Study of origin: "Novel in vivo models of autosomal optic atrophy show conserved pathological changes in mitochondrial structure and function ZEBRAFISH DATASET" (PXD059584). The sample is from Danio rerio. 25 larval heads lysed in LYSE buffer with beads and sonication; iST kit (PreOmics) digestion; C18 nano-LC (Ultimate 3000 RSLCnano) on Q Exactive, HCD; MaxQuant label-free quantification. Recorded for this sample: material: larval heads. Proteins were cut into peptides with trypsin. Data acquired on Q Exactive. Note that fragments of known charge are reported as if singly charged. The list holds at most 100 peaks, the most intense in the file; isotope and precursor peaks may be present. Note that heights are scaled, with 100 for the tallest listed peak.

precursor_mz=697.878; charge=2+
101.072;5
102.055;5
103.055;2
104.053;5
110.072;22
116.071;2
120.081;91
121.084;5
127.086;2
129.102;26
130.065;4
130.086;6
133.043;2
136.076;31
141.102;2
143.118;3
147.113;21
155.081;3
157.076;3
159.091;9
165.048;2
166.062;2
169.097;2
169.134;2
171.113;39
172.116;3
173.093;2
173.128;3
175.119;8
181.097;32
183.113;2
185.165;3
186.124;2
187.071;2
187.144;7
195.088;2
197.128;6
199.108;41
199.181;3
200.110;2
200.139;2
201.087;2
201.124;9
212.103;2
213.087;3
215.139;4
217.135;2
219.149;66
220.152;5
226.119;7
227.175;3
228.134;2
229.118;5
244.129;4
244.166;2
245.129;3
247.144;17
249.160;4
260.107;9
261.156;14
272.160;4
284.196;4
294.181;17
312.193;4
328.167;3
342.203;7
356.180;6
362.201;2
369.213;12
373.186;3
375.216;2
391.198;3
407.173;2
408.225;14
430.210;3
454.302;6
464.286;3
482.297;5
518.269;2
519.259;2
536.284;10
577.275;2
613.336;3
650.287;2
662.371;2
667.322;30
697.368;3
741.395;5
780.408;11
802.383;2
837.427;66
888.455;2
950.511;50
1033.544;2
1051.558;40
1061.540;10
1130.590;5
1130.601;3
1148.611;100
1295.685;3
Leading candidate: VFPTLGIMQFNK, almost certain
Molecular formula: C66H103N15O16S | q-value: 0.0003 | Protein's organism: Danio rerio | Measured neutral mass: 1393.741 Da | Specificity: one end was not made by the enzyme | Residues whose order the peaks leave open: none
Fragment ions: Imm-Q = 101.072; Imm-M = 104.053; Imm-F = 120.081; Imm-F+i = 121.084; y1-H2O = 129.102; y1-NH3 = 130.086; internal LG-CO = 143.118; y1 = 147.113; internal LG = 171.113; internal LG+i = 172.116; internal PT-H2O = 181.097; internal TL-CO = 187.144; internal TL-H2O = 197.128; internal PT = 199.108; internal PT+i = 200.110; internal TL = 215.139; internal FP-CO = 217.135; a2 = 219.149; a2+i = 220.152; y2-NH3 = 244.129; internal FP = 245.129; b2 = 247.144; internal MQ = 260.107; y2 = 261.156; internal TLG = 272.160; internal LGI = 284.196; internal PTL-H2O = 294.181; internal PTL = 312.193; internal PTLG = 369.213; y3-NH3 = 391.198; internal MQF = 407.173; y3 = 408.225; internal GIMQ = 430.210; internal PTLGI = 482.297; y4-H2O = 518.269; y4-NH3 = 519.259; y4 = 536.284; internal PTLGIM = 613.336; y5 = 667.322; y6 = 780.408; y7 = 837.427; y8 = 950.511; y9-H2O = 1033.544; y9 = 1051.558; y10-H2O = 1130.601; y10 = 1148.611; y11 = 1295.685